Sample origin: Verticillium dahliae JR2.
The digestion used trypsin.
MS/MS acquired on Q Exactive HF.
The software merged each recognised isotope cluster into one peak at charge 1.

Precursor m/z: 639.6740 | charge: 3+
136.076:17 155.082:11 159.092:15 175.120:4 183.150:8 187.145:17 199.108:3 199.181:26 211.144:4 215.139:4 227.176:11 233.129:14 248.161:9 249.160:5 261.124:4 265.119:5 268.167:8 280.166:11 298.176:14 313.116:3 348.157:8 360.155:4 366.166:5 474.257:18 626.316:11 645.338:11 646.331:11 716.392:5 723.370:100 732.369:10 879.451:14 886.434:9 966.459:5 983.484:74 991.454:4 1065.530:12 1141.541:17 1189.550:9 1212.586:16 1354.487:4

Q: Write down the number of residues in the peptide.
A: It has 17 residues.

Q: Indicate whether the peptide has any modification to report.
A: The answer is no.

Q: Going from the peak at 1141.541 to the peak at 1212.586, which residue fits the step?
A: A residue mass of 71.037, that of alanine (A), matches the observed gap of 71.045.

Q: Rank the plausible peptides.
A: {"ILTTYLAGTPYPGAHWR": "confident, 99%"}

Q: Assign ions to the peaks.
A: 175.120 -> y1+; 626.316 -> y5+; 723.370 -> y6+; 886.434 -> y7+; 983.484 -> y8+; 1141.541 -> y10+; 1212.586 -> y11+; 227.176 -> b2+; 966.459 -> y8-NH3+; 199.181 -> a2+; 155.082 -> int(PG); 187.145 -> int(LT-CO); 199.108 -> int(TP); 215.139 -> int(LT); 233.129 -> int(PY-CO); 261.124 -> int(PY); 265.119 -> int(TY); 348.157 -> int(TTY-H2O); 366.166 -> int(TTY); 136.076 -> immonium Y; 159.092 -> immonium W

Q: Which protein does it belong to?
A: Manganese/iron superoxide dismutase C-terminal domain-containing protein (BJF96_g2051, A0A2J8FNS2), residues 202 to 218.

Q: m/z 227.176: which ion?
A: That peak, m/z 227.176, is b2+: the first 2 residues (IL), charge 1+.

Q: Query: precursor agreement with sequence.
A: Theory gives m/z 639.6721; the error is then +3.0 ppm.